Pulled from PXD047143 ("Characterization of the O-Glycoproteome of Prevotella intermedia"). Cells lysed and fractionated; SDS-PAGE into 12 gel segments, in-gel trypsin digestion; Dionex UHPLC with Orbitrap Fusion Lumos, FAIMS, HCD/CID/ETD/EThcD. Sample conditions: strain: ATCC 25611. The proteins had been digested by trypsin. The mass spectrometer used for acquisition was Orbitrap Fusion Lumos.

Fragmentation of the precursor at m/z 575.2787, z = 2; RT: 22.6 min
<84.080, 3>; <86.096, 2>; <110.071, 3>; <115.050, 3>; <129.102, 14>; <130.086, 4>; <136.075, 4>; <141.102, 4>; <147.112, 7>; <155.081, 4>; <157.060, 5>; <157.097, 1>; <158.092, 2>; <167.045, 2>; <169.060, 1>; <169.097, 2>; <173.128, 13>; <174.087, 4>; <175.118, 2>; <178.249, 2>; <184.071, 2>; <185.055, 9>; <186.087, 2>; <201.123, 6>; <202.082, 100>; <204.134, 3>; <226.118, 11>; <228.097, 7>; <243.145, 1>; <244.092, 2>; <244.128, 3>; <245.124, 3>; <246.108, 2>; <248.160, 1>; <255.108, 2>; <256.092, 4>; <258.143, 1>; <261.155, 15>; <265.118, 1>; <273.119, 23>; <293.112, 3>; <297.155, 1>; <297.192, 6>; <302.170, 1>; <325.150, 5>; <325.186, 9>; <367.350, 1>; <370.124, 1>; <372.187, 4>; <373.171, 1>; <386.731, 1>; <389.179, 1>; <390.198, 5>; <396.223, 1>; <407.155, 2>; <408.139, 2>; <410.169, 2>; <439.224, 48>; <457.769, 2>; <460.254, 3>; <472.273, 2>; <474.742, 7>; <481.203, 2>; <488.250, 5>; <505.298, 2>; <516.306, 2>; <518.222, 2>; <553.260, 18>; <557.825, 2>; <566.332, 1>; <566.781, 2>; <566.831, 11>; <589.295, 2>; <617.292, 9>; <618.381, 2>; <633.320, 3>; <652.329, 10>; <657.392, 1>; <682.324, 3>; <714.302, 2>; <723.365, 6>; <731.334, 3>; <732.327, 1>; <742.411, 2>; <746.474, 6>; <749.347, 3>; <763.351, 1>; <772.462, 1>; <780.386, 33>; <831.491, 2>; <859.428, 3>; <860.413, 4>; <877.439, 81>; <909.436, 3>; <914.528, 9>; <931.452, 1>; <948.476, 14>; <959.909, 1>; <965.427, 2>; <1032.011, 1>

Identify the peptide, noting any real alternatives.
#1 SNAPGAVYENK (near certain)

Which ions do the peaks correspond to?
147.112 -> y1 | 261.155 -> y2 | 390.198 -> y3 | 553.260 -> y4 | 652.329 -> y5 | 723.365 -> y6 | 780.386 -> y7 | 877.439 -> y8 | 439.224 -> y8²⁺ | 948.476 -> y9 | 474.742 -> y9²⁺ | 202.082 -> b2 | 273.119 -> b3 | 129.102 -> y1-H2O | 130.086 -> y1-NH3 | 243.145 -> y2-H2O | 244.128 -> y2-NH3 | 372.187 -> y3-H2O | 373.171 -> y3-NH3 | 859.428 -> y8-H2O | 860.413 -> y8-NH3 | 931.452 -> y9-NH3 | 184.071 -> b2-H2O | 185.055 -> b2-NH3 | 255.108 -> b3-H2O | 256.092 -> b3-NH3 | 410.169 -> b5-NH3 | 481.203 -> b6-NH3 | 174.087 -> a2 | 245.124 -> a3 | 141.102 -> internal-AP-CO | 155.081 -> internal-PG | 158.092 -> internal-NA-CO | 169.097 -> internal-AP | 186.087 -> internal-NA | 226.118 -> internal-APG | 244.092 -> internal-EN | 265.118 -> internal-YE-CO | 293.112 -> internal-YE | 297.155 -> internal-APGA | 325.186 -> internal-PGAV | 407.155 -> internal-YEN | 488.250 -> internal-PGAVY | 617.292 -> internal-PGAVYE | 84.080 -> imm(K-NH3) | 136.075 -> imm(Y)

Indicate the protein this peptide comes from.
Uncharacterized protein (CLI71_09550, A0A2A6EEA7), residues 306 to 316; number of other genes with the same peptide: 8.

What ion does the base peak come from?
For m/z 202.082, the assignment is b2: the first 2 residues (SN), charge 1+.